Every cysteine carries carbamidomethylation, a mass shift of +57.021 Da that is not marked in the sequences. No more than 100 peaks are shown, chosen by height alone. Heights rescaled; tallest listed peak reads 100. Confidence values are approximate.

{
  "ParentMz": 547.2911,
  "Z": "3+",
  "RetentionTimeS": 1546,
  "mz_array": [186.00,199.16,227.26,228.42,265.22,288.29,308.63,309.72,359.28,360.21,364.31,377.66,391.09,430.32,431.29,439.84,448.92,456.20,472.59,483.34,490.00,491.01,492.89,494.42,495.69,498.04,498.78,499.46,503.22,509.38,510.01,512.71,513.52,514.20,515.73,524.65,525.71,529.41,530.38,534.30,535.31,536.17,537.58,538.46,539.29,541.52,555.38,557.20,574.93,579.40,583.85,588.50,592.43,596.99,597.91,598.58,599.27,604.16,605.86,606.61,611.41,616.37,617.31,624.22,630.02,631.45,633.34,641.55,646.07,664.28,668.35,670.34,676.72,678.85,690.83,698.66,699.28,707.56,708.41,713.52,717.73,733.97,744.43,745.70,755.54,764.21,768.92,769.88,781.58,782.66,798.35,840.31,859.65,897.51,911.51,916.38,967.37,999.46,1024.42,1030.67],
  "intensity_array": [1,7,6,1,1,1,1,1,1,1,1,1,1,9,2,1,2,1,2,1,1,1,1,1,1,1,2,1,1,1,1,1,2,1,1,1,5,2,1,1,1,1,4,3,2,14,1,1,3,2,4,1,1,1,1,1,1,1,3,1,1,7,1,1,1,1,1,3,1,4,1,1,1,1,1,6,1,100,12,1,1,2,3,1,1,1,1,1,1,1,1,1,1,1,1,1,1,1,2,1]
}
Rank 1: LISCHLGN(+0.98)GASVAAIR - 0.95
Theoretical neutral mass: 1638.8512 Da | Bonds covered: 7 of 15 | Protein: Acetate kinase (ackA, A0AAC9QVB0) | Residues: 204-219 | Measured neutral mass: 1638.851 Da | Order not fixed by the main ion series: S3-C4, H5-N8, G9-A10, A14-R16
Peak labels: 707.56 (y14²⁺) | 541.52 (precursor-H2O³⁺) | 430.32 (y4) | 199.16 (a2) | 616.37 (y6) | 227.26 (b2) | 583.85 (y12²⁺) | 744.43 (y8) | 605.86 (b12²⁺) | 641.55 (b13²⁺) | 574.93 (y12-H2O²⁺) | 529.41 (y5) | 431.29 (y4 13C) | 617.31 (y6 13C) | 530.38 (y5 13C)

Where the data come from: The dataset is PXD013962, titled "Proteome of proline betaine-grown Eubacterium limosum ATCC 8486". Organism(s): Eubacterium limosum. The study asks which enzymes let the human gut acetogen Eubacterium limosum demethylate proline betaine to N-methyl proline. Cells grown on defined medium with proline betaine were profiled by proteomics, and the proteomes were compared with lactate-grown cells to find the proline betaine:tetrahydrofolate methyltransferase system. Sample details: strain: ATCC 8486; material: cells; medium: defined medium with 50 mM proline betaine; treatment: growth substrate proline betaine. The peptides result from digestion with trypsin. The experiment used Orbitrap Fusion as its mass spectrometer. Fragment masses are of low resolution, good to about 0.5 m/z.